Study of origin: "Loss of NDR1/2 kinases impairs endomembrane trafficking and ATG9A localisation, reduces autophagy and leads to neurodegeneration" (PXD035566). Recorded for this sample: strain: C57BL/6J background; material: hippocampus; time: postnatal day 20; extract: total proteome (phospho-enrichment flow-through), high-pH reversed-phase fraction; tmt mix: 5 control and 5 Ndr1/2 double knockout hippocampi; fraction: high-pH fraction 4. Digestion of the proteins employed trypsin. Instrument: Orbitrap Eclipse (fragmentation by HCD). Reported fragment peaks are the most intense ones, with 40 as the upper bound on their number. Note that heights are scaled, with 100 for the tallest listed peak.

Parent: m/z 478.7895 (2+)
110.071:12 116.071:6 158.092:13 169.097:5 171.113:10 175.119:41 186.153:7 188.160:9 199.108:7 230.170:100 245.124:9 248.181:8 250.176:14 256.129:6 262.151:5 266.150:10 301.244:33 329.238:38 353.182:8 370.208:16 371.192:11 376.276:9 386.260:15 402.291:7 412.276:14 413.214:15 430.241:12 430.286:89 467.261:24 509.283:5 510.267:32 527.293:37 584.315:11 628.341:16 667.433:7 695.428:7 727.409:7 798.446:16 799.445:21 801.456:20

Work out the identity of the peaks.
175.119 [y1 +R]; 262.151 [y2 +S]; 430.241 [y4 +PA]; 527.293 [y5 +P]; 628.341 [y6 +T]; 329.238 [b1 +[+229.1629]-V]; 430.286 [b2 +T]; 695.428 [b5 +PPA]; 158.092 [y1-NH3]; 245.124 [y2-NH3]; 413.214 [y4-NH3]; 509.283 [y5-H2O]; 510.267 [y5-NH3]; 412.276 [b2-H2O]; 301.244 [a1]; 402.291 [a2]; 667.433 [a5]; 169.097 [PA internal]; 171.113 [TP-CO internal]; 199.108 [TP internal]; 256.129 [PAS internal]; 266.150 [PPA internal]; 353.182 [PPAS internal]; 230.170 [cleaved tag]

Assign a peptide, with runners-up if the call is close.
[+229.1629]-VTPPASR (99%)

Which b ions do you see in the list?
b1, b2 and b5.

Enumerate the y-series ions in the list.
y1, y2, y4, y5 and y6.